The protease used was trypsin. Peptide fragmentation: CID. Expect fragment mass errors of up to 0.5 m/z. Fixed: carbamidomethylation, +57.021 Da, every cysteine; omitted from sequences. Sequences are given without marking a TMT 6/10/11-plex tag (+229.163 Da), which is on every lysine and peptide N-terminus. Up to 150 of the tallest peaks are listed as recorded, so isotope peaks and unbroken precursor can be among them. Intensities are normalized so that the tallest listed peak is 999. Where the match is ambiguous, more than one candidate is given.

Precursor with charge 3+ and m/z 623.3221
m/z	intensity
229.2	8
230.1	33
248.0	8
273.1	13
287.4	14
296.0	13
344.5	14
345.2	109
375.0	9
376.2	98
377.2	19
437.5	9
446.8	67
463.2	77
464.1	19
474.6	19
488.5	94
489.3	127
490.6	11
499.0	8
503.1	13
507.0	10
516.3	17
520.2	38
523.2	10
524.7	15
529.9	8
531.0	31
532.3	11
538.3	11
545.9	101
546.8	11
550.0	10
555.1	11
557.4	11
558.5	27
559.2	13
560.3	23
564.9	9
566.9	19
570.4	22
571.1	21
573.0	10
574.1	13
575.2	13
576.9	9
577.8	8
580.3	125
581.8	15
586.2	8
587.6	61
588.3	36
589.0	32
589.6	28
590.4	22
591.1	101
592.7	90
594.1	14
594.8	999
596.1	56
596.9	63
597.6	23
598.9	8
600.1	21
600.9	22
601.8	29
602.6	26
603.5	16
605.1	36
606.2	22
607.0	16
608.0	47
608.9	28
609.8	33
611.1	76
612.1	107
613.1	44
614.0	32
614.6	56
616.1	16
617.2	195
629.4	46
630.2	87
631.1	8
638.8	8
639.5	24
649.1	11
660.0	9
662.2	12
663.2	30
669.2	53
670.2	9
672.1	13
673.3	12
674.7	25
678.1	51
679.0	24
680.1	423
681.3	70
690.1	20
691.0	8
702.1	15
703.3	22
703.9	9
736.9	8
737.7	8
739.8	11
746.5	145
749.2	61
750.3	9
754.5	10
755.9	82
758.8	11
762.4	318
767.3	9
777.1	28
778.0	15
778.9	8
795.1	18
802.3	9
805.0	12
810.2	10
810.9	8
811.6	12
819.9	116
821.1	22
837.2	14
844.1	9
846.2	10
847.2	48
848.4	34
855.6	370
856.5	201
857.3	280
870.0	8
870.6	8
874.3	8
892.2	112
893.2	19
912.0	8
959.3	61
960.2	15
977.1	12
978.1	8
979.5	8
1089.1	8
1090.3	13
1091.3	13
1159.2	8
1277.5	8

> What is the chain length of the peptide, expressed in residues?
A total of 12 residues.

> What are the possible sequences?
  DWFAARPDCGSK (confidence 99%)

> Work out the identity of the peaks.
345.2 is b1 | 376.2 is y1 | 377.2 is y1 iso1 | 463.2 is y2 | 464.1 is y2 iso1 | 489.3 is b6(2+) | 520.2 is y3 | 531.0 is b2 | 560.3 is y8(2+) | 594.8 is b8(2+) | 617.2 is precursor-H2O(3+) | 669.2 is y10(2+) | 674.7 is b9(2+) | 680.1 is y4 | 681.3 is y4 iso1 | 703.3 is b10(2+) | 746.5 is b11(2+) | 749.2 is b4 | 750.3 is b4 iso1 | 762.4 is y11(2+) | 892.2 is y6 | 893.2 is y6 iso1

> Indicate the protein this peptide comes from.
F-box only protein 44 (Fbxo44, Q8BK26), residues 162 to 173.

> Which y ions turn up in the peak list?
y1, y2, y3, y4, y6, y8, y10 and y11.

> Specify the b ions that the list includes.
b1, b2, b4, b6, b8, b9, b10 and b11.

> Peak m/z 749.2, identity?
The annotation at m/z 749.2 is b4, which stands for the first 4 residues (DWFA), charge 1+.